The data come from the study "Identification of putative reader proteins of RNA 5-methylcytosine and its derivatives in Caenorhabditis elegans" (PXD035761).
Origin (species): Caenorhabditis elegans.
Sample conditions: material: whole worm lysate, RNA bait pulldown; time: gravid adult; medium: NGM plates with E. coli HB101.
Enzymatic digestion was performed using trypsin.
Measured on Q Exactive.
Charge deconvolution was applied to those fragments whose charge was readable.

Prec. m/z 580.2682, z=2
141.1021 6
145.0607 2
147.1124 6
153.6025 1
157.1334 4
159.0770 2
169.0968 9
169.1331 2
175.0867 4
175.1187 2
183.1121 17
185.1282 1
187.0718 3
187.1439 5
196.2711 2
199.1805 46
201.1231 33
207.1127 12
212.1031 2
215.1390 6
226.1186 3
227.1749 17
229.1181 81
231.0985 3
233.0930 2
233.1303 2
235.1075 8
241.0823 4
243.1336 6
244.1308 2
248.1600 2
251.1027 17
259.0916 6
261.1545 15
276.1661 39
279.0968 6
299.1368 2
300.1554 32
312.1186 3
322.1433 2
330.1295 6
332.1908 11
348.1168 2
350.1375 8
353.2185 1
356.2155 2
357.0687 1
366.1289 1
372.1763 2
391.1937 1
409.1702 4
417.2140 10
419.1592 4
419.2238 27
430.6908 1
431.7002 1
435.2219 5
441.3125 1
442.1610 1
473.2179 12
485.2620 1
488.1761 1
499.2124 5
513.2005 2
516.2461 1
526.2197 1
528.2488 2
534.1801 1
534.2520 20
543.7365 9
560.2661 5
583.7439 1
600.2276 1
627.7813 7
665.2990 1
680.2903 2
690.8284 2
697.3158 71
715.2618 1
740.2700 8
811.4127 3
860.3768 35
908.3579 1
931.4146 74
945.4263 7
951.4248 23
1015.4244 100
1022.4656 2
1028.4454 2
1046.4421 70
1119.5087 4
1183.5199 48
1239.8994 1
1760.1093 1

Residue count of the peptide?
Number of residues: 10.

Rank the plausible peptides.
IDAYYDSANK (high)

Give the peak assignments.
  229.1181 b2
  931.4146 y8
  697.3158 y6
  1046.4421 y9
  860.3768 y7
  201.1231 a2
  300.1554 b3
  419.2238 y4
  534.2520 y5
  251.1027 YD-CO internal
  261.1545 y2
  207.1127 AY-CO internal
  332.1908 y3
  235.1075 AY internal
  147.1124 y1
  279.0968 YD internal
  187.0718 DA internal
  348.1168 YDS-H2O internal
  680.2903 y6-NH3
  513.2005 DAYY internal
  244.1308 y2-NH3
  159.0770 SA internal
  442.1610 YYD internal
  366.1289 YDS internal
  430.6908 y7++

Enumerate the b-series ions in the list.
b2 and b3.

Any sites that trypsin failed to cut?
Missed cleavages: none.

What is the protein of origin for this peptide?
Mediator of RNA polymerase II transcription subunit 12 (dpy-22, Q20497), residues 305 to 314.

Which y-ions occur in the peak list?
y1, y2, y3, y4, y5, y6, y7, y8 and y9.